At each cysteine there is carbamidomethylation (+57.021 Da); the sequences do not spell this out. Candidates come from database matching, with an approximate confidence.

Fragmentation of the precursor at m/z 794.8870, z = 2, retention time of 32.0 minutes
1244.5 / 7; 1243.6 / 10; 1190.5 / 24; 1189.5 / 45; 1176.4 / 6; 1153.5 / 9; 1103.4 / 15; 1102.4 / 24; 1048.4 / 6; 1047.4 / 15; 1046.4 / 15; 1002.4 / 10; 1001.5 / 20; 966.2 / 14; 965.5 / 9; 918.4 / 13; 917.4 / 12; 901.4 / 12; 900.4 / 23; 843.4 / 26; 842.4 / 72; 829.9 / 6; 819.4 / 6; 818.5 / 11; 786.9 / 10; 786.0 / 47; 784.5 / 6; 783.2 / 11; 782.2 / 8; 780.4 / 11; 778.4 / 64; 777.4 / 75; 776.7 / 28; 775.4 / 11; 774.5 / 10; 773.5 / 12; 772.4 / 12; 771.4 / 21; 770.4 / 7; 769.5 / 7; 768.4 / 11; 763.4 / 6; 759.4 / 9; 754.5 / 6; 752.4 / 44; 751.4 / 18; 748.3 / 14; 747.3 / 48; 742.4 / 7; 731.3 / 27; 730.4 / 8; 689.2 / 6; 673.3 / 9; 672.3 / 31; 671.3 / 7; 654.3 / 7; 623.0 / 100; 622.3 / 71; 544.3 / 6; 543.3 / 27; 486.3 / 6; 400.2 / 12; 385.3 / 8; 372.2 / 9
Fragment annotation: 385.3 [y3 +LSR[Label:13C(6)15N(4)]]; 486.3 [y4 +T]; 543.3 [y5 +G]; 672.3 [y6 +E]; 771.4 [y7 +V]; 1001.5 [y9 +TE]; 1102.4 [y10 +T]; 1189.5 [y11 +S]; 400.2 [b4]; 689.2 [b7 +STT]; 818.5 [b8 +E]; 917.4 [b9 +V]; 1046.4 [b10 +E]; 654.3 [y6-H2O]; 754.5 [y7-NH3]; 671.3 [b7-H2O]; 372.2 [a4]; 1176.4 [a12]; 900.4 [y8 or b9-NH3]; 786.0 [precursor-H2O++]; 544.3 [y5 iso1]; 673.3 [y6 iso1]; 772.4 [y7 iso1]; 819.4 [b8 iso1]; 1002.4 [y9 iso1]; 1190.5 [y11 iso1]
Possible peptides:
1. GENVSTTEVEGTLSR[Label:13C(6)15N(4)]	confident, 99%
Mods: a heavy SILAC label on R15 | Molecular formula: C57[13C]6H107N15[15N]4O28 | Error: -1.3 ppm | Matched intensity: 33% | Bonds covered: 9 of 14 | Protein match: Long-chain fatty acid transport protein 4 (SLC27A4, Q6P1M0) | Taxon: Homo sapiens | Precursor neutral mass: 1587.759 Da

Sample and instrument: Organism of origin: Homo sapiens. Sample conditions: strain: HEK293; material: cells; genotype: stable BZW2 expression; extract: anti-FLAG immunoprecipitation. Digestion enzyme: trypsin. The spectra come from Orbitrap Fusion, and fragmentation was by CID. Fragment tolerance: 0.5 m/z.